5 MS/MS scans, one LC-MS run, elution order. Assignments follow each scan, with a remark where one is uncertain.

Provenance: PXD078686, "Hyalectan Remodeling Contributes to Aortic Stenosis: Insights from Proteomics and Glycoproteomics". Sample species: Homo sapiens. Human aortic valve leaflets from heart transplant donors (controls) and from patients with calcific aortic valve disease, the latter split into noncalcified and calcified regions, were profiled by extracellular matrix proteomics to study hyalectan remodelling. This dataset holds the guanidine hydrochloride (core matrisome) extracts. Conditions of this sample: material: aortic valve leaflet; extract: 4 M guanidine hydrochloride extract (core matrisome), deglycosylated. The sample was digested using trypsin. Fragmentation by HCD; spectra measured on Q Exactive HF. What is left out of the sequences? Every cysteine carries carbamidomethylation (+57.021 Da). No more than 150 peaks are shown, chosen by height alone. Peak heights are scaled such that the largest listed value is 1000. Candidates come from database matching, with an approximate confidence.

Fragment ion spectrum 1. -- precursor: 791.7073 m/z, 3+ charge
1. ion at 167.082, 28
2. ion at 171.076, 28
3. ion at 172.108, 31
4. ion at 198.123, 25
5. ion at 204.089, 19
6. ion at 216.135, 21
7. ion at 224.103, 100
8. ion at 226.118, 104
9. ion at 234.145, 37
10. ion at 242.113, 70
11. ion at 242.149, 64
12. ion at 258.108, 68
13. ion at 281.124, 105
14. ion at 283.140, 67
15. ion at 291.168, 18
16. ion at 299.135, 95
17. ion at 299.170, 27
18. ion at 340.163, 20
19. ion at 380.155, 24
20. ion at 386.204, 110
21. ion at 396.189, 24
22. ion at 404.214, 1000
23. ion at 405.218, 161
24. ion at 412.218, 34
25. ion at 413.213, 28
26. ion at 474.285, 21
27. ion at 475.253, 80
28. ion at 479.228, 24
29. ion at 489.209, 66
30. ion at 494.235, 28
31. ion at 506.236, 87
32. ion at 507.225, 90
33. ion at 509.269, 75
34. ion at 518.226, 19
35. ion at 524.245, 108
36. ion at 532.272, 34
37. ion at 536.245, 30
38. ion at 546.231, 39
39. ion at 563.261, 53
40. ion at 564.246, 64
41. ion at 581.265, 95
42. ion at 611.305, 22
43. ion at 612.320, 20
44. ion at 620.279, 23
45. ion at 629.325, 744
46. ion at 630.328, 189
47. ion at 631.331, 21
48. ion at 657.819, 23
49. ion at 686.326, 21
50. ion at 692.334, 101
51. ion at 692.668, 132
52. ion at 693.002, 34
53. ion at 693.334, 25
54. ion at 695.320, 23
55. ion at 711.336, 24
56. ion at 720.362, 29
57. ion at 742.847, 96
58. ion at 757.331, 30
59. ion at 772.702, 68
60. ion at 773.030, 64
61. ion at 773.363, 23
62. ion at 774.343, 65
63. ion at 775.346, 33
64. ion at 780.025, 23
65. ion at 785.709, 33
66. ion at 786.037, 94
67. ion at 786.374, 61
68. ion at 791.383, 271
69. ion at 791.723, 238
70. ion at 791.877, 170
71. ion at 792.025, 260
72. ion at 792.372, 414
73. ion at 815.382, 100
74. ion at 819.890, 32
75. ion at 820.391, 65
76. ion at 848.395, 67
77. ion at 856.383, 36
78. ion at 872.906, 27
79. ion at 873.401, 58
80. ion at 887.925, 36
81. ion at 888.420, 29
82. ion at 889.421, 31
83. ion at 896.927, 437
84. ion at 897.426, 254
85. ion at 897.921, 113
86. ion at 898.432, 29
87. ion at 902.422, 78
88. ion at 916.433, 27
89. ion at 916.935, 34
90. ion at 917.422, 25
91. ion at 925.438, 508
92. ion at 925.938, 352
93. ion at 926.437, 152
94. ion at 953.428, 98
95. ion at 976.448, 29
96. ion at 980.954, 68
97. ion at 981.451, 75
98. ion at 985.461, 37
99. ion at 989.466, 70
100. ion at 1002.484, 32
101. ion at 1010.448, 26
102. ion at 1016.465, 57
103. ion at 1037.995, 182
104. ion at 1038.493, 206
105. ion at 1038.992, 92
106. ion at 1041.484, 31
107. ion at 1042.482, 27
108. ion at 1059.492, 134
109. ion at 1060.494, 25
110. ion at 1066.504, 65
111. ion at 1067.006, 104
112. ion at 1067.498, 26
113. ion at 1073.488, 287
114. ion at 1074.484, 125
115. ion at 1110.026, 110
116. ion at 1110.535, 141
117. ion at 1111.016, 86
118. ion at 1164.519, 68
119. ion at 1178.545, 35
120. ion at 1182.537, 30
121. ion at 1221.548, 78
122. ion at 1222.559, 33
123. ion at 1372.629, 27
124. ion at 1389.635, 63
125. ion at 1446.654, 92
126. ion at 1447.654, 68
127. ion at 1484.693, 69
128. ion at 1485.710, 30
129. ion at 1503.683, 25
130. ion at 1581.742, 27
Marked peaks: 234.145 [y2], 291.168 [y3], 404.214 [y4], 475.253 [y5], 532.272 [y6], 629.325 [y7], 815.382 [y9], 902.422 [y10], 1016.465 [y11], 1073.488 [y12], 657.819 [y14++], 686.326 [y15++], 1484.693 [y16], 742.847 [y16++], 1581.742 [y17], 819.890 [y18++], 848.395 [y19++], 896.927 [y20++], 925.438 [y21++], 989.466 [y22++], 1037.995 [y23++], 1066.504 [y24++], 711.336 [y24+++], 1110.026 [y25++], 772.702 [y26+++], 242.113 [b3], 299.135 [b4], 396.189 [b5], 524.245 [b6], 581.265 [b7], 889.421 [b11], 1059.492 [b13], 872.906 [b20++], 985.461 [b23++], 216.135 [y2-H2O], 386.204 [y4-H2O], 887.925 [y20-H2O++], 916.433 [y21-H2O++], 916.935 [y21-NH3++], 980.954 [y22-NH3++], 224.103 [b3-H2O], 281.124 [b4-H2O], 506.236 [b6-H2O], 507.225 [b6-NH3], 563.261 [b7-H2O], 564.246 [b7-NH3], 774.343 [b10-H2O], 1041.484 [b13-H2O], 976.448 [b23-H2O++], 785.709 [precursor-H2O+++], 786.037 [precursor-NH3+++], 171.076 [int(P[+15.9949]G)], 198.123 [int(PQ-CO)], 226.118 [int(PQ)], 242.149 [int(P[+15.9949]K)], 258.108 [int(P[+15.9949]GS)], 283.140 [int(GPQ)], 299.170 [int(GP[+15.9949]K)], 340.163 [int(GPQG)], 412.218 [int(P[+15.9949]GP[+15.9949]K)], 413.213 [int(P[+15.9949]KGN)], 479.228 [int(PGGPP[+15.9949]G)], 494.235 [int(PQGPGG)], 509.269 [int(PP[+15.9949]GP[+15.9949]K)], 405.218 [y4 M+1], 630.328 [y7 M+1], 631.331 [y7 M+2], 773.030 [y26+++ M+1], 773.363 [y26+++ M+2], 775.346 [b10-H2O M+1], 786.374 [precursor-NH3+++ M+1], 888.420 [y20-H2O++ M+1], 897.426 [y20++ M+1], 897.921 [y20++ M+2], 925.938 [y21++ M+1], 926.437 [y21++ M+2], 981.451 [y22-NH3++ M+1], 1038.493 [y23++ M+1], 1038.992 [y23++ M+2], 1042.482 [b13-H2O M+1], 1060.494 [b13 M+1], 1067.006 [y24++ M+1], 1074.484 [y12 M+1], 1110.535 [y25++ M+1]
Possible sequences:
1) GPSGPQGPGGPP[+15.9949]GP[+15.9949]KGNSGEPGAP[+15.9949]GSK - 0.75

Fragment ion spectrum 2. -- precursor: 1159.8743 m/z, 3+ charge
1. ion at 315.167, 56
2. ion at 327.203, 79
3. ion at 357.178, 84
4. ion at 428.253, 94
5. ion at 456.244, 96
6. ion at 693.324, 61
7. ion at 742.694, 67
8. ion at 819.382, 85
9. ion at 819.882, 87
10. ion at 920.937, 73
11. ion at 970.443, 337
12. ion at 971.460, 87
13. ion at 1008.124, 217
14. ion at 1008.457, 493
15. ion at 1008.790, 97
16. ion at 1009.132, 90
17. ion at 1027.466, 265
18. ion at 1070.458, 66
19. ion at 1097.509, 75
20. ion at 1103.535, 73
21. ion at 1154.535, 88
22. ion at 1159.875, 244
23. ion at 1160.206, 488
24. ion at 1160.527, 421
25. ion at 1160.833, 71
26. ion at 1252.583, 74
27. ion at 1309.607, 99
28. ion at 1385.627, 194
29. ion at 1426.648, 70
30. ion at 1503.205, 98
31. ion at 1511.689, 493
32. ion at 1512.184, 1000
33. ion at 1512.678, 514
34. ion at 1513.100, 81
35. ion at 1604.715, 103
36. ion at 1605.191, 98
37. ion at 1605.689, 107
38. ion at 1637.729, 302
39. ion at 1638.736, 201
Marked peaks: 970.443 [y10], 1027.466 [y11], 1252.583 [y13], 1309.607 [y14], 1637.729 [y18], 819.382 [y18++], 1426.648 [y31++], 1511.689 [y33++], 1604.715 [y35++], 327.203 [b4], 456.244 [b5], 920.937 [b20++], 315.167 [y3-H2O], 428.253 [a5], 1159.875 [precursor+++], 819.882 [y18++ M+1], 1160.206 [precursor+++ M+1], 1512.184 [y33++ M+1], 1512.678 [y33++ M+2], 1638.736 [y18 M+1]
Possible sequences:
1) GLVGEP[+15.9949]GP[+15.9949]AGSKGESGNKGEP[+15.9949]GSAGPQGPP[+15.9949]GPSGEEGK - 0.35

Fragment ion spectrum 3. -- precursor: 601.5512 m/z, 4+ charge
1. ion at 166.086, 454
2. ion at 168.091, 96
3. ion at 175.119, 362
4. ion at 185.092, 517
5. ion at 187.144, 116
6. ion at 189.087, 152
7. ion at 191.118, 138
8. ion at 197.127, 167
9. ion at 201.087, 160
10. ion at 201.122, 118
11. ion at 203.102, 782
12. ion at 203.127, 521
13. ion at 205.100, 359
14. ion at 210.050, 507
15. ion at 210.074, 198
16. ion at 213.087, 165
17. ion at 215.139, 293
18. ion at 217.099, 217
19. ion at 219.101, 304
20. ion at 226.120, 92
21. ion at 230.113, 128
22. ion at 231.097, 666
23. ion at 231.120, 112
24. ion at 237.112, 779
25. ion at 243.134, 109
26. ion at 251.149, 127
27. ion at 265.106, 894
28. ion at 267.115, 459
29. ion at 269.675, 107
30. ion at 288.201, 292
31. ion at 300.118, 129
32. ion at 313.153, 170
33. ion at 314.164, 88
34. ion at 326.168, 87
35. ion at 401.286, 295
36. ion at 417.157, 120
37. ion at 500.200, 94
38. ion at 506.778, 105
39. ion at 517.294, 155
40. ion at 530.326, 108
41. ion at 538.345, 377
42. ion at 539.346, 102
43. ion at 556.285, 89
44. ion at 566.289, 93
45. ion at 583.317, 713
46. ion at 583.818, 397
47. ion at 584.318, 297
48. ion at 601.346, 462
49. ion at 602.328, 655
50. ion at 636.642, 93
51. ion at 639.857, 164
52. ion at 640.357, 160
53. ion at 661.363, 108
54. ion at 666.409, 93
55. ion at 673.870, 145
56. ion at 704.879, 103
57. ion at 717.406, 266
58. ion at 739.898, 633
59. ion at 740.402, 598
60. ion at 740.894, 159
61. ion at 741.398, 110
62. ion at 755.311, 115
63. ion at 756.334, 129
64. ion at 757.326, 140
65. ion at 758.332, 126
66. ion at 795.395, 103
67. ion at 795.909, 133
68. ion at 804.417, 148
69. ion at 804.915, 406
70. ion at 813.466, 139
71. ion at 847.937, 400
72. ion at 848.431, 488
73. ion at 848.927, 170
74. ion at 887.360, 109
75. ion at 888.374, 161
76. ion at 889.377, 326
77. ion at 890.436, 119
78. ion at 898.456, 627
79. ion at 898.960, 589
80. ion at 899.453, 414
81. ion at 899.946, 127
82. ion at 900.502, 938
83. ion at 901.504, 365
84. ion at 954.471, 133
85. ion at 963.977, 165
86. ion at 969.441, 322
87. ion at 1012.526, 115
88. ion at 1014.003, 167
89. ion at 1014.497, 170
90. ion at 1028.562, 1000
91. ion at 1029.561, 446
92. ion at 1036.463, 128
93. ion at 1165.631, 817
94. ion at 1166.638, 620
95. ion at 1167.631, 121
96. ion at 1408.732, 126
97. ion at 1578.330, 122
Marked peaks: 175.119 [y1], 288.201 [y2], 401.286 [y3], 538.345 [y4], 269.675 [y4++], 666.409 [y5], 813.466 [y6], 900.502 [y7], 1028.562 [y8], 1165.631 [y9], 583.317 [y9++], 639.857 [y10++], 739.898 [y12++], 804.417 [y13++], 847.937 [y14++], 898.456 [y15++], 795.909 [y13-NH3++], 954.471 [y16-NH3++], 539.346 [y4 M+1], 583.818 [y9++ M+1], 584.318 [y9++ M+2], 640.357 [y10++ M+1], 740.402 [y12++ M+1], 804.915 [y13++ M+1], 898.960 [y15++ M+1], 901.504 [y7 M+1], 1029.561 [y8 M+1], 1166.638 [y9 M+1], 1167.631 [y9 M+2]
Possible sequences:
1) FN[+0.9840]LTETSEAEIHQSFQHLLR picked at isotope +2 - 0.85
2) FNLTETSEAEIHQSFQHLLR picked at isotope +3 - 0.05
The 1 Da shift has two readings: isotope or deamidation.
Elemental formula: C106H161N29O35; Monoisotopic mass: 2400.1710 Da

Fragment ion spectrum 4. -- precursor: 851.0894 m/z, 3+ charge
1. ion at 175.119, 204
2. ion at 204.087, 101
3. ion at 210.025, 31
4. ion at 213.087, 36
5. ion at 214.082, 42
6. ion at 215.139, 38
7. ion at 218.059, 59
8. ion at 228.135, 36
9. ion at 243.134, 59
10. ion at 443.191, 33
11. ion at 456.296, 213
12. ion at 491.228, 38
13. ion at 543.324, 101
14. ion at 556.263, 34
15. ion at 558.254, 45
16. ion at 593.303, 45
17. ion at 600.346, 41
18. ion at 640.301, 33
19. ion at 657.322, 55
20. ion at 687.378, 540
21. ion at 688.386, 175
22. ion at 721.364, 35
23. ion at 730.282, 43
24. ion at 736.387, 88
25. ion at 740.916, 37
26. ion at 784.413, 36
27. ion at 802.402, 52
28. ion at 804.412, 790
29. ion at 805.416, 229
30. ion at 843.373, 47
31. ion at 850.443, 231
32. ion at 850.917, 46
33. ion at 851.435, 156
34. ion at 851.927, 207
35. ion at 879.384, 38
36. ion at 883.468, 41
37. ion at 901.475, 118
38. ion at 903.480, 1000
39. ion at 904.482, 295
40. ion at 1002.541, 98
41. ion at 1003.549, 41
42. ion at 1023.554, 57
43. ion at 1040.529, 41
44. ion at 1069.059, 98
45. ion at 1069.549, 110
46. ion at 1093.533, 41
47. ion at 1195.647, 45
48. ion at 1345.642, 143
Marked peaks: 175.119 [y1], 456.296 [y4], 543.324 [y5], 687.378 [y7], 802.402 [y8], 901.475 [y9], 218.059 [b2], 879.384 [b9], 1093.533 [b11], 883.468 [y9-H2O], 443.191 [int(DNNV)], 688.386 [y7 M+1]
Possible sequences:
1) GCSSSTSVLLTLDNNVVN[+0.9840]GSSPAIR picked at isotope +2 - 0.90
Elemental formula: C104H177N31O41S; Monoisotopic mass: 2548.2439 Da

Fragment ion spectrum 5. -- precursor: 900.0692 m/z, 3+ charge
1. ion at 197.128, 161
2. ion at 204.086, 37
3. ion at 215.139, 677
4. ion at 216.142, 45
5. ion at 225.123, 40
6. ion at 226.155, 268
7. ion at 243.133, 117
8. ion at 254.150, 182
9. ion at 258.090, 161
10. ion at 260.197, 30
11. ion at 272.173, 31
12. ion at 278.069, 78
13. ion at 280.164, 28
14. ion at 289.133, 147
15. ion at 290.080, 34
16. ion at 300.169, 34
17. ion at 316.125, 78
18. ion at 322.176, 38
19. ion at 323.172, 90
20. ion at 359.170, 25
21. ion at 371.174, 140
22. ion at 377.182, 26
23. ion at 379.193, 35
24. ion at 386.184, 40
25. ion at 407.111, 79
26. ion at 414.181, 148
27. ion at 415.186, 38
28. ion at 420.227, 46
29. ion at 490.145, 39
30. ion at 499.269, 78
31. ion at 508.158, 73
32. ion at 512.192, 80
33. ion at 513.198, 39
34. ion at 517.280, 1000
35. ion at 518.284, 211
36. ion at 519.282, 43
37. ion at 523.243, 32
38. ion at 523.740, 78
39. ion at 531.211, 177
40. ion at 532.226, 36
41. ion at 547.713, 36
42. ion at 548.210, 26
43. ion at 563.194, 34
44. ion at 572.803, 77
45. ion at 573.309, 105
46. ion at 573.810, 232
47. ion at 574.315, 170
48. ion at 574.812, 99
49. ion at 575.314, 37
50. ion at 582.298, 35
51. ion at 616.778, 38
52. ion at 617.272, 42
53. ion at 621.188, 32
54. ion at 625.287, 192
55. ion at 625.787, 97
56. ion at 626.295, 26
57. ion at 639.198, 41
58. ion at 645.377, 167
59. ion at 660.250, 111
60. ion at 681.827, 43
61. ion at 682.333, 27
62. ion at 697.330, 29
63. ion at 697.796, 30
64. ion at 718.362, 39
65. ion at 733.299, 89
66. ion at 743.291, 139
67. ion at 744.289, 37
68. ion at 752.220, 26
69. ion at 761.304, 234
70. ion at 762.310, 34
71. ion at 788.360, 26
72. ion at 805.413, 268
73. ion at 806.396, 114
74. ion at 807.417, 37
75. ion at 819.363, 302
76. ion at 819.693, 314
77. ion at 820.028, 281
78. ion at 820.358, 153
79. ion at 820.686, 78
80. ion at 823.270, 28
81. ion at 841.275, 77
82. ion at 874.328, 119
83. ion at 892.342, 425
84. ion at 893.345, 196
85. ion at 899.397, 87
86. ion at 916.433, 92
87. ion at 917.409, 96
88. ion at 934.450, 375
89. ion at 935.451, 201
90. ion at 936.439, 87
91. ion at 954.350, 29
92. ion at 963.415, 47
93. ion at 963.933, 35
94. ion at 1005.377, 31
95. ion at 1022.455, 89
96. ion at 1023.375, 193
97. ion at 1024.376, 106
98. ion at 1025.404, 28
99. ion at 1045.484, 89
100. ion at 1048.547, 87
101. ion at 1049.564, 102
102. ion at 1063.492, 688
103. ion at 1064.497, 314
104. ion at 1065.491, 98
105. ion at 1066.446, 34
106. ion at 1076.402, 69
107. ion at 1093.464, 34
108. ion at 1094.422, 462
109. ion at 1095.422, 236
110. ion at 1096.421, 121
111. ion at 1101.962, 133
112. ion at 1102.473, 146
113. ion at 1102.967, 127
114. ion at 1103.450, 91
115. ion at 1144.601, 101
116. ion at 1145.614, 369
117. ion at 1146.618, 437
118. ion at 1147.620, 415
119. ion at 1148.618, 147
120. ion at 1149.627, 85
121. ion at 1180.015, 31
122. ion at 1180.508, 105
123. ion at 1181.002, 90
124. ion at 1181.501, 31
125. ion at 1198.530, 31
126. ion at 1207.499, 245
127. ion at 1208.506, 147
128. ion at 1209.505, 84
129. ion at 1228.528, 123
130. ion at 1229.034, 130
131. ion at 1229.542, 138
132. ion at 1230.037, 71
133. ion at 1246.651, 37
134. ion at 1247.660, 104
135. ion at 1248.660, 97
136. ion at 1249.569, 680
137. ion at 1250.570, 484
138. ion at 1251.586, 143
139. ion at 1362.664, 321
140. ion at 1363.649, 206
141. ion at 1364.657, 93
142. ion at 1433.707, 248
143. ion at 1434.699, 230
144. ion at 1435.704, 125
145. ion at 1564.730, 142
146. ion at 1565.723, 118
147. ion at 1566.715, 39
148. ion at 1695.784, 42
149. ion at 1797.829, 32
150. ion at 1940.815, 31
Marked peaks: 260.197 [y2], 420.227 [y3], 517.280 [y4], 645.377 [y5], 805.413 [y6], 934.450 [y7], 1063.492 [y8], 1249.569 [y9], 625.287 [y9++], 1362.664 [y10], 681.827 [y10++], 1433.707 [y11], 1564.730 [y12], 1695.784 [y13], 243.133 [b2], 499.269 [y4-H2O], 916.433 [y7-H2O], 917.409 [y7-NH3], 1045.484 [y8-H2O], 523.243 [y8-H2O++], 523.740 [y8-NH3++], 616.778 [y9-NH3++], 225.123 [b2-H2O], 322.176 [b3-H2O], 379.193 [b4-H2O], 215.139 [a2], 899.397 [precursor+++], 226.155 [int(KP)], 254.150 [int(PGV)], 258.090 [int(PC)], 289.133 [int(CK)], 290.080 [int(EC)], 300.169 [int(LW)], 371.174 [int(PCL)], 386.184 [int(CKP)], 414.181 [int(PGVC)], 216.142 [a2 M+1], 415.186 [int(PGVC) M+1], 518.284 [y4 M+1], 625.787 [y9++ M+1], 682.333 [y10++ M+1], 935.451 [y7 M+1], 1064.497 [y8 M+1], 1065.491 [y8 M+2], 1250.570 [y9 M+1], 1434.699 [y11 M+1], 1435.704 [y11 M+2], 1565.723 [y12 M+1], 1566.715 [y12 M+2]
Possible sequences:
1) ELPGVCN[+0.9840]ETMMALWEECKPCLK picked at isotope +2 - 0.75
2) ELPGVCNETMMALWEECKPCLK picked at isotope +3 - 0.15
The 1 Da shift has two readings: isotope or deamidation.